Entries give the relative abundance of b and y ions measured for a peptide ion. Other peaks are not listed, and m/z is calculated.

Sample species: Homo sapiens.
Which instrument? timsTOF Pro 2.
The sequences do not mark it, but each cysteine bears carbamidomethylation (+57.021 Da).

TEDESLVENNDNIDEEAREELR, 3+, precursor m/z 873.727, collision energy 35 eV
231.098 14 b2
288.203 16 y2
346.124 34 b3
387.217 9 y6²⁺
417.246 3 y3
451.738 6 y7²⁺
475.167 32 b4
516.259 16 y8²⁺
546.288 7 y4
562.199 28 b5
573.773 13 y9²⁺
630.315 4 y10²⁺
675.283 40 b6
687.336 18 y11²⁺
744.850 14 y12²⁺
773.426 3 y6
774.352 34 b7
801.871 24 y13²⁺
858.893 54 y14²⁺
902.469 1 y7
903.394 10 b8
923.414 100 y15²⁺
972.948 77 y16²⁺
1017.437 6 b9
1029.490 30 y17²⁺
1031.512 6 y8
1037.446 7 b18²⁺
1073.006 41 y18²⁺
1131.480 1 b10
1137.528 15 y19²⁺
1146.539 1 y9
1166.488 1 b20²⁺
1195.041 27 y20²⁺
1259.562 2 y21²⁺
1360.550 5 b12

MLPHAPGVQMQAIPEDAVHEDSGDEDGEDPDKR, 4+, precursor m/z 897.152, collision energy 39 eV
245.132 34 b2
303.214 43 y2
315.664 53 y5²⁺
408.696 44 y7²⁺
466.245 53 b9²⁺
479.243 39 b4
515.294 45 y4
550.281 25 b5
595.794 41 b11²⁺
630.321 21 y5
631.313 100 b12²⁺
687.855 53 b13²⁺
704.355 52 b7
717.784 45 y13²⁺
736.381 61 b14²⁺
759.363 27 y6
782.306 56 y14²⁺
803.423 24 b8
816.385 10 y7
850.835 46 y15²⁺
931.482 41 b9
1057.923 10 y19²⁺
1062.522 11 b10
1106.449 81 y20²⁺
1162.991 24 y21²⁺
1262.539 10 y23²⁺
1328.059 22 y24²⁺

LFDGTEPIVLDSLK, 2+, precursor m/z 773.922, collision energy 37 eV
261.160 80 b2
347.229 15 y3
433.208 15 b4
462.256 40 y4
534.256 100 b5
575.340 46 y5
663.298 15 b6
674.408 34 y6
787.492 15 y7
884.545 15 y8
1013.588 15 y9
1085.588 15 b10
1114.635 34 y10
1286.684 62 y12

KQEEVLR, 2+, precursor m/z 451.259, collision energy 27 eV
257.161 12 b2
288.203 11 y2
386.203 6 b3
387.271 19 y3
516.314 20 y4
614.314 12 b5
645.357 100 y5
727.398 6 b6
773.415 35 y6

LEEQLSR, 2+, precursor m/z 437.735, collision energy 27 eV
243.134 16 b2
262.151 21 y2
372.177 3 b3
375.235 28 y3
500.235 4 b4
503.294 49 y4
632.336 100 y5
761.379 38 y6